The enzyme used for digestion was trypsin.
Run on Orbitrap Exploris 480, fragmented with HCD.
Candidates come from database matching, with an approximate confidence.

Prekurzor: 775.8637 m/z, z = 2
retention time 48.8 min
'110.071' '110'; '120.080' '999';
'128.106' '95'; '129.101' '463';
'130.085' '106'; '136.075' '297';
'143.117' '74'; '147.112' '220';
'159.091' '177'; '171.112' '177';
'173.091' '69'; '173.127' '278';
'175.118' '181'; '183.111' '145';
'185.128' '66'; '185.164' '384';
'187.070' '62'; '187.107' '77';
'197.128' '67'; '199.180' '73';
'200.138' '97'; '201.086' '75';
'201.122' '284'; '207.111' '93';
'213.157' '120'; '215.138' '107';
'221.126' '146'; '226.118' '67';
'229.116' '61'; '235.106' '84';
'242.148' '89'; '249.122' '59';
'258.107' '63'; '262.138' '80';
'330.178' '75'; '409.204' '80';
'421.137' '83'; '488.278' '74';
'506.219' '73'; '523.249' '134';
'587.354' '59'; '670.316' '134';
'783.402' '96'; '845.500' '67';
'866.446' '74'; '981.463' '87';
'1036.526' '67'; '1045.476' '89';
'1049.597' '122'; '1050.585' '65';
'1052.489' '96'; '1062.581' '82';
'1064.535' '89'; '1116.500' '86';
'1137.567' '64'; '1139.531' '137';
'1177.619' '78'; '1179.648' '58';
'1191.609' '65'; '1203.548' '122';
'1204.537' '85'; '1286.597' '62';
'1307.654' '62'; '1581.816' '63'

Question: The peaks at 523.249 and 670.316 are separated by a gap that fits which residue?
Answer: With a residue mass of 147.068, phenylalanine (F) matches the gap of 147.067.

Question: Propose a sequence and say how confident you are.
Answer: VTFSADM[+15.9949]LFNFDK
Confidence in the match: secure, 99%

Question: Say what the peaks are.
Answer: Imm-F at 120.08 | y1-H2O at 129.10 | y1-NH3 at 130.09 | y1 at 147.11 | a2 at 173.13 | b2-H2O at 183.11 | b2 at 201.12 | y2 at 262.14 | b3-H2O at 330.18 | y3 at 409.20 | int(SADM[+15.9949]) at 421.14 | y4-NH3 at 506.22 | y4 at 523.25 | y5 at 670.32 | y6 at 783.40 | y8-CH4SO at 981.46 | y8 at 1045.48 | y9 at 1116.50 | y10-CH4SO at 1139.53 | y11-CH4SO at 1286.60

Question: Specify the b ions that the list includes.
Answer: b2.

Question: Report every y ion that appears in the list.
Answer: y1, y2, y3, y4, y5, y6, y8 and y9.

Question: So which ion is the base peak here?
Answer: At m/z 120.080 the ion is Imm-F, which denotes the immonium ion of phenylalanine.